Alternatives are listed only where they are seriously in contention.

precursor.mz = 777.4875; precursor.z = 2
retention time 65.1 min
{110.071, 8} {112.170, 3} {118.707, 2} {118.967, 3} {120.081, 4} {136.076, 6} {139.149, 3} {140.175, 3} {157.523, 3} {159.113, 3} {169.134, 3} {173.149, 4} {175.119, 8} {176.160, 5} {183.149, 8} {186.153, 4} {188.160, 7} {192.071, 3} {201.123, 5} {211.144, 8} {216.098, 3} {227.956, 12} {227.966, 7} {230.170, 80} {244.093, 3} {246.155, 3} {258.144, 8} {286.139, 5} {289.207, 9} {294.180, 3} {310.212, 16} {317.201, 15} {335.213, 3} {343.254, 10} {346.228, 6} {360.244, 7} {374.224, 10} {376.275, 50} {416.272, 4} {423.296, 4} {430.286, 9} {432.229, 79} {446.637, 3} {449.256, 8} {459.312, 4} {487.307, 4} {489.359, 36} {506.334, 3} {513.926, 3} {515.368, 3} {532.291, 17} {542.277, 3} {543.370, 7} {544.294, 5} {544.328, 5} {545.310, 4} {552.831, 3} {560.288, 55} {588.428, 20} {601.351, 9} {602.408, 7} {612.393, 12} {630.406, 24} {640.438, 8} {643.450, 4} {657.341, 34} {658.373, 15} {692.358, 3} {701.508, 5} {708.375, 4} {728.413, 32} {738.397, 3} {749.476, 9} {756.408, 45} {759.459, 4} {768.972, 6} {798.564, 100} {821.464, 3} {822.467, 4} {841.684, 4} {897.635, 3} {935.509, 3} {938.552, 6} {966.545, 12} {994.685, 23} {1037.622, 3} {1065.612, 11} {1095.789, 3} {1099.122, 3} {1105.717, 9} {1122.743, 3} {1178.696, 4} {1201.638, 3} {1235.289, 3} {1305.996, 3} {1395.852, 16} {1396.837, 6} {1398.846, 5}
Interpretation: [TMT6plex]-SDQPVPLVLK[TMT6plex]
Confidence: 99%
Other candidates: none
PTMs: a TMT 6/10/11-plex tag on the N-terminus and a TMT 6/10/11-plex tag on K10 | Backbone bonds with an ion: 9 of 9 | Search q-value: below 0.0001 | Precursor neutral mass: 1552.960 Da | Order not shown by the fragments: none
Peak identities: 183.149 PL-CO internal; 211.144 PL internal; 216.098 DQ-CO internal; 230.170 cleaved tag; 244.093 DQ internal; 289.207 a1+; 294.180 PVP internal; 310.212 VPL internal; 317.201 b1+; 376.275 y1+; 423.296 PLVL internal; 432.229 b2+; 489.359 y2+; 506.334 PVPLV internal; 532.291 a3+; 542.277 b3-H2O+; 560.288 b3+; 588.428 y3+; 657.341 b4+; 701.508 y4+; 728.413 a5+; 738.397 b5-H2O+; 756.408 b5+; 768.972 p-NH3++; 798.564 y5+; 897.635 y6+; 938.552 a7+; 966.545 b7+; 994.685 y7+; 1037.622 a8+; 1065.612 b8+; 1105.717 y8-NH3+; 1122.743 y8+; 1178.696 b9+

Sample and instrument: The sample was prepared from Drosophila melanogaster. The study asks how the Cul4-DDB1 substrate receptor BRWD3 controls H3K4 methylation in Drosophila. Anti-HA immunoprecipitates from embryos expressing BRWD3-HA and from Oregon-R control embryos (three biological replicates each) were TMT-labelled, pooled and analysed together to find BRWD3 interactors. Experimental condition: material: embryos; time: 18-24 h after egg laying; extract: anti-HA immunoprecipitation; mixed conditions: BRWD3-HA IP and Oregon-R control IP, 3 replicates each. Cleavage enzyme: trypsin. Fragment spectra were generated by HCD and measured on Orbitrap Fusion.